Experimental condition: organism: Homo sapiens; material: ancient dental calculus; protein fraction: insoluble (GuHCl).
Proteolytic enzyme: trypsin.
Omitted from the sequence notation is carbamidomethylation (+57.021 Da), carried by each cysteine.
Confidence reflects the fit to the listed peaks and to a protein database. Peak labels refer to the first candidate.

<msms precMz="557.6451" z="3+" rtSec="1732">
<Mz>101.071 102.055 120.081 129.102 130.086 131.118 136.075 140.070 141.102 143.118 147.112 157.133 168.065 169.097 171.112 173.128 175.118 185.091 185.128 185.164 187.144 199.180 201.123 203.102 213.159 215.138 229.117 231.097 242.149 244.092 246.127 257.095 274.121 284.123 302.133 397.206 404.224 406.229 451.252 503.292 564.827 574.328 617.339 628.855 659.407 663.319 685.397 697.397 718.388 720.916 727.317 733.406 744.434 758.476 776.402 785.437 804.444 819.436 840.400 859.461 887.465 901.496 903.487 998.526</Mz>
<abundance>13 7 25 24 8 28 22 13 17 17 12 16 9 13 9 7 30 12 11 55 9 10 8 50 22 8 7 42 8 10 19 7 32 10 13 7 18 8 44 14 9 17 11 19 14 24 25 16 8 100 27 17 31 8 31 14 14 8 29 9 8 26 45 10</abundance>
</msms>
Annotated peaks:
101.071 imm Q
102.055 imm E
175.118 y1
203.102 a2
231.097 b2
242.149 int(AVA)
284.123 b3-H2O
302.133 b3
397.206 b4-H2O
404.224 y4
503.292 y5
564.827 y11++
574.328 y6
628.855 y12++
685.397 y13++
720.916 y14++
744.434 y8
785.437 y15++
859.461 y9
998.526 b9
Interpretation: TEALQLRDAVAVTAGR
Est. probability: 99%
Other contenders: none found
Formula: C70H123N23O24 | Calculated monoisotopic mass: 1669.9111 Da | Precursor error: +1.4 ppm | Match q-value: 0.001 | Observed mass: 1669.913 Da